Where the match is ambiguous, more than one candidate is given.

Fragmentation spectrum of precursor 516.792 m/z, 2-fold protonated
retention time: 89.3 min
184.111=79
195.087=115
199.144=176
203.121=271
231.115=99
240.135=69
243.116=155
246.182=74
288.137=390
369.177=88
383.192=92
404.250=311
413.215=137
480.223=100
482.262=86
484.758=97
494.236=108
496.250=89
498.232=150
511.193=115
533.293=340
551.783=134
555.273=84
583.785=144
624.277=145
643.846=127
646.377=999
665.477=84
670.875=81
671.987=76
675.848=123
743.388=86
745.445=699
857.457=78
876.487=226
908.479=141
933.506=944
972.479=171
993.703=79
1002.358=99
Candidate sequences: {"VGMVLEGTVK": "99%"}
Monoisotopic mass: 1031.5685 Da | Intensity explained: 57% | Backbone bonds with an ion: 7 of 9 | Protein match: 30S ribosomal protein S1 (rpsA, Q8KFN4) | Location: 182-191 | Observed mass: 1031.569 Da
What each peak is:
- 246.18: y2
- 404.25: y4
- 533.29: y5
- 646.38: y6
- 745.45: y7
- 876.49: y8
- 933.51: y9
- 288.14: b3
- 203.12: MV-CO internal
- 231.12: MV internal

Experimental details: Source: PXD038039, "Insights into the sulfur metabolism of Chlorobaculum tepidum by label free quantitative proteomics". The sample was prepared from Chlorobaculum tepidum TLS. Conditions of this sample: material: whole cell lysate; time: 40 hours post incubation. The proteins had been digested by trypsin. Tandem mass spectra were obtained by HCD.